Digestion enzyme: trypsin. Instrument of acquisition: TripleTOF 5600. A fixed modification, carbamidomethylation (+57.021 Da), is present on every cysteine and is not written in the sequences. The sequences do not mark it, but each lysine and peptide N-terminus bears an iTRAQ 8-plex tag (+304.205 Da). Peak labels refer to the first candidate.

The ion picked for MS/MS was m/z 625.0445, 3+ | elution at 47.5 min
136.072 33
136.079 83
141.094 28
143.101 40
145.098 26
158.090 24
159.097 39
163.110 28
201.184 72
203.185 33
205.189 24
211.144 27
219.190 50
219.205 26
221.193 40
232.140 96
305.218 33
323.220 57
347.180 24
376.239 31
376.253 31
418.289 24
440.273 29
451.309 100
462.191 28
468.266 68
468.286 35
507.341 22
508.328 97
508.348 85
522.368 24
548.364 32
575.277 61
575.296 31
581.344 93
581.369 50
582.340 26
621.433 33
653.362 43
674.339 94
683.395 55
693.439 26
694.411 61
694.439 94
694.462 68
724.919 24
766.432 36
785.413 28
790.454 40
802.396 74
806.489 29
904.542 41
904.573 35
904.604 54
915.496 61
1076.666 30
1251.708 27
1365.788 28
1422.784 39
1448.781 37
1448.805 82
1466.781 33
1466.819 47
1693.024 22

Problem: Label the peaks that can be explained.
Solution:
| m/z | ion |
|---|---|
| 451.309 | y1 +K |
| 508.348 | y2 +G |
| 621.433 | y3 +L |
| 806.489 | y5 +AN |
| 468.266 | b1 +Y |
| 581.369 | b2 +L |
| 694.439 | b3 +L |
| 904.573 | b5 +PL |
| 1365.788 | b9 |
| 440.273 | a1 |
| 136.079 | imm. Y |

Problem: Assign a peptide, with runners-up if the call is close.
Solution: YLLPLYANLGK 0.99

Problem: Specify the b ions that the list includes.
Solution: b1, b2, b3, b5 and b9.

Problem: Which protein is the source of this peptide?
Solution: PROP1-like PPR domain-containing protein (Ahy_A06g026902, A0A445CM17), residues 383 to 393; it is shared, with other genes numbering 1.